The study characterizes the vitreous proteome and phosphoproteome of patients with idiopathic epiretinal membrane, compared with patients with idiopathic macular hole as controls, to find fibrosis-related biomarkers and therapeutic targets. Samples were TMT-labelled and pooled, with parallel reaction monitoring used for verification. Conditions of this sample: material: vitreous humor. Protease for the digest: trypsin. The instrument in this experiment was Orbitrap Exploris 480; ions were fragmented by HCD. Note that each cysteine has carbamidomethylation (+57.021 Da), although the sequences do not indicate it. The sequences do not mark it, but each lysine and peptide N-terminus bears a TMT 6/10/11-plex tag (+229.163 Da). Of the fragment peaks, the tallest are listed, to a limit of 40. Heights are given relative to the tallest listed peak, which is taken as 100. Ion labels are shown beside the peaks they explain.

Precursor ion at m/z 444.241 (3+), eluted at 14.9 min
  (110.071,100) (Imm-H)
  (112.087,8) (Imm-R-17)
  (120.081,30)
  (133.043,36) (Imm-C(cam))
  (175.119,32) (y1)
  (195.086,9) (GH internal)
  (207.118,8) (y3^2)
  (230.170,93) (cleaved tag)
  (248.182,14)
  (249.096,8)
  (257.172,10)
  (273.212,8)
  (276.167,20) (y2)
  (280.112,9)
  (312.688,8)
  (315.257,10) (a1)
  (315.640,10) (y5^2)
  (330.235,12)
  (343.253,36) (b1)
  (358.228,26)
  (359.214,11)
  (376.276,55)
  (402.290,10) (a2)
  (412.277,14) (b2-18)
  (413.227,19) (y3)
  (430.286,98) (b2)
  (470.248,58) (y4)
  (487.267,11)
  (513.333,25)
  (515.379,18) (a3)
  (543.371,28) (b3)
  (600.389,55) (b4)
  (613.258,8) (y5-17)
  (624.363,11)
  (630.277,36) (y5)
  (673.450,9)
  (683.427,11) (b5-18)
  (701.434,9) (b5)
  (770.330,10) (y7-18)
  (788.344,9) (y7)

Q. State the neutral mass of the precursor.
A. The calculation (m/z − 1.00728) × 3 returns 1329.701 Da.

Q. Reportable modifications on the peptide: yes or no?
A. No, none to report.

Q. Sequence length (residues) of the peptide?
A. The peptide has 10 residues.

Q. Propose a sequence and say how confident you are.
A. LSLGTCGHTR
Confidence: very strong
Runners-up: none found

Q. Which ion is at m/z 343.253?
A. The identity of the m/z 343.253 peak is b1: the first residue (L), charge 1+.

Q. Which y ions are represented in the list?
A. y1, y2, y3, y4, y5 and y7.

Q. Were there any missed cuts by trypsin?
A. No site was missed.

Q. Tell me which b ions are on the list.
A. b1, b2, b3, b4 and b5.